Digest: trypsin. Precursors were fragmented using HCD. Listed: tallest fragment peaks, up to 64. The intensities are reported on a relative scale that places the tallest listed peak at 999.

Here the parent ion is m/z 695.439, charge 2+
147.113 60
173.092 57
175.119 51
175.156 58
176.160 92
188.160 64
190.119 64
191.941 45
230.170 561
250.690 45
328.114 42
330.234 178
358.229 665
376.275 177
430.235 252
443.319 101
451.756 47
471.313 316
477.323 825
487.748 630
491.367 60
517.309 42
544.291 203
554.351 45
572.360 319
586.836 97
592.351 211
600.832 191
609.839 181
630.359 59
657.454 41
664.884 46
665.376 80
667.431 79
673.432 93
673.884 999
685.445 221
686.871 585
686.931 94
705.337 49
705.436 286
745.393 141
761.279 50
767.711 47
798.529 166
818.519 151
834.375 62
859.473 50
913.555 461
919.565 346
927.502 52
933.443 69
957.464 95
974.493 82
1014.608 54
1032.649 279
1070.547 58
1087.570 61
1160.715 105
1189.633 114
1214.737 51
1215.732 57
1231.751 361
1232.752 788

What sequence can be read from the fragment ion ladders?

The precursor, m/z 695.439 with charge state 2+, has neutral mass 1388.863 Da.

Reading the y ions from the C-terminus, with water plus a proton (19.018) as the start:
y1 376.275: +357.257 = K(+229.16)
y2 477.323: +101.048 = T
y3 592.351: +115.028 = D
y4 705.436: +113.085 = L/I
y5 818.519: +113.083 = L/I
y6 919.565: +101.046 = T
y7 1032.649: +113.084 = L/I
Last y -> MH+ (whole peptide): 357.22 = Q with the terminal +229.16

b series read N-terminus first; origin at a proton (1.007):
b1 358.229: +357.222 = Q with the terminal +229.16
b2 471.313: +113.084 = L/I
b3 572.360: +101.047 = T
b4 685.445: +113.085 = L/I
b5 798.529: +113.084 = L/I
b6 913.555: +115.026 = D
b7 1014.608: +101.053 = T
Delta (MH+ - H2O - last b): 357.25 = K(+229.16)

The sequence assigned to this spectrum is [TMT6plex]-QITILDTK[TMT6plex], and its computed mass is 1388.864 Da. The mass differences alone cannot distinguish L from I.

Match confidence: near certain, 99%
Explained peaks: 376.28 -> y1+; 477.32 -> y2+; 592.35 -> y3+; 705.44 -> y4+; 818.52 -> y5+; 919.57 -> y6+; 1032.65 -> y7+; 358.23 -> b1+; 471.31 -> b2+; 572.36 -> b3+; 685.45 -> b4+; 798.53 -> b5+; 913.56 -> b6+; 1014.61 -> b7+; 554.35 -> b3-H2O+; 667.43 -> b4-H2O+; 330.23 -> a1+; 443.32 -> a2+; 657.45 -> a4+; 686.93 -> precursor-NH3++; 230.17 -> tag ion